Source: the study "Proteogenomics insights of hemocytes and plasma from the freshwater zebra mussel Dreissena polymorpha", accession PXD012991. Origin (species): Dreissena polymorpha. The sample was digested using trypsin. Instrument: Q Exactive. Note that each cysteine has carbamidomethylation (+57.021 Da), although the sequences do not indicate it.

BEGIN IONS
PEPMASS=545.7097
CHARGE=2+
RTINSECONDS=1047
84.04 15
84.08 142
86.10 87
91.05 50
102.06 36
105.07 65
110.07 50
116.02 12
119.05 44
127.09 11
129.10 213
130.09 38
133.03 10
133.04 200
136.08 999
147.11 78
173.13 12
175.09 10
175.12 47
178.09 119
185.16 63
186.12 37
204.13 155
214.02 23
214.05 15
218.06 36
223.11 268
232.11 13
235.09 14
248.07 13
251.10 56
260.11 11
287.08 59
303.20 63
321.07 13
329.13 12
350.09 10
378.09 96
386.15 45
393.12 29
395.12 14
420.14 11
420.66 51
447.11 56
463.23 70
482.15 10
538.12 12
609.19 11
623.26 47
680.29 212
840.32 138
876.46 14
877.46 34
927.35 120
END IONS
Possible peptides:
- YSCGCCVGK 99%
Modified residues: only the fixed ones
Formula: C42H67N13O15S3
Mass error: +0.6 ppm
Matched intensity: 77%
Cleavages seen: 8 of 8
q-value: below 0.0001
From protein: DUF4773 domain-containing protein (DPMN_181113, A0A9D4DBQ6)
Stretches of unproven order: none
Matched peaks: 136.08: imm. Y, 223.11: a2, 129.10: y1-H2O, 680.29: y6, 133.04: imm. C(cam), 204.13: y2, 84.08: imm. K-NH3, 840.32: y7, 927.35: y8, 378.09: internal-CGC, 147.11: y1, 463.23: y4, 303.20: y3, 251.10: b2, 420.66: y7^2, 623.26: y5, 130.09: y1-NH3, 186.12: y2-H2O, 218.06: internal-CG, 393.12: b3-H2O, 248.07: internal-SC, 321.07: internal-CC, 232.11: internal-CV-CO, 538.12: internal-CGCC, 260.11: internal-CV, 420.14: internal-CCV